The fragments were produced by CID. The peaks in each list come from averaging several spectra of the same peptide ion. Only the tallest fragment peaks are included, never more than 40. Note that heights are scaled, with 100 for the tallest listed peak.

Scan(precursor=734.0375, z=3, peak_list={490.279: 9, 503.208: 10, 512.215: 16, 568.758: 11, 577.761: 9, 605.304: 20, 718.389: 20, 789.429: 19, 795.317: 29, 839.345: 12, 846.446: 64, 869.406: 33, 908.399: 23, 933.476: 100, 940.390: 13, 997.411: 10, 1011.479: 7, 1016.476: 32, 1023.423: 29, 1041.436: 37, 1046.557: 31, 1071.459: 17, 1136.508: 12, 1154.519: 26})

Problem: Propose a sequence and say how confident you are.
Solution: {"GGELTHDETTIISGALDLTEK": "99%"}

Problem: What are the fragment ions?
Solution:
mz,ion
490.279,y4
512.215,b10-18^2
568.758,b11-18^2
577.761,b11^2
605.304,y5
718.389,y6
789.429,y7
839.345,b8
846.446,y8
933.476,y9
940.390,b9
1023.423,b10-18
1041.436,b10
1046.557,y10
1136.508,b11-18
1154.519,b11

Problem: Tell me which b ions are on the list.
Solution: b8, b9, b10 and b11.

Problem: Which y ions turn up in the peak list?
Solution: y4, y5, y6, y7, y8, y9 and y10.